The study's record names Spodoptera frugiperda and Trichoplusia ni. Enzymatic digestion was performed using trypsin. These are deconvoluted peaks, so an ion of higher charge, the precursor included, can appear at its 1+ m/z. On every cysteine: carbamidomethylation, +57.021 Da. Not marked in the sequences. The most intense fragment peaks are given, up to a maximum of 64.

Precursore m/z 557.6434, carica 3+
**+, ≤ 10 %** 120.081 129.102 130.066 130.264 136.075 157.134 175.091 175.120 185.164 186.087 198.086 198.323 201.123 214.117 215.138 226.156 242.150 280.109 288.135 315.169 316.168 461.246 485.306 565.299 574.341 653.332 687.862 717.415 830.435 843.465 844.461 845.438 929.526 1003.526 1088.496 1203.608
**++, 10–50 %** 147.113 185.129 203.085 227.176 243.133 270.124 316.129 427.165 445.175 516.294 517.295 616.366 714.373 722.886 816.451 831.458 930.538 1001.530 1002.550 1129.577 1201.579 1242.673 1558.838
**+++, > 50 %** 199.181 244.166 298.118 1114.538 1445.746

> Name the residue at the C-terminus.
Lysine, K.

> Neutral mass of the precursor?
With 1.00728 as the proton mass, (m/z − 1.00728) × 3 = 1669.908 Da.

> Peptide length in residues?
It has 16 residues.

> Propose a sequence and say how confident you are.
#1 IIAMLQSAKDDAGLPK (secure, 99%)

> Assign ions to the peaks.
129.102 is y1-18, 147.113 is y1, 199.181 is a2, 226.156 is y2-18, 227.176 is b2, 242.150 is internal-AGL, 244.166 is y2, 315.169 is internal-AKD, 316.168 is internal-IAM, 485.306 is y5, 565.299 is y11^2+, 714.373 is b14^2+, 722.886 is y14^2+, 843.465 is y8, 1001.530 is y10, 1129.577 is y11, 1242.673 is y12

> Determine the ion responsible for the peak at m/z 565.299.
m/z: 565.299 | Ion: y11^2+ | Description: the last 11 residues (QSAKDDAGLPK), charge 2+

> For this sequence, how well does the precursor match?
Against the calculated m/z of 557.6430, the error is +0.6 ppm.

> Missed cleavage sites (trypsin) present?
The number of missed sites is 1: after K9.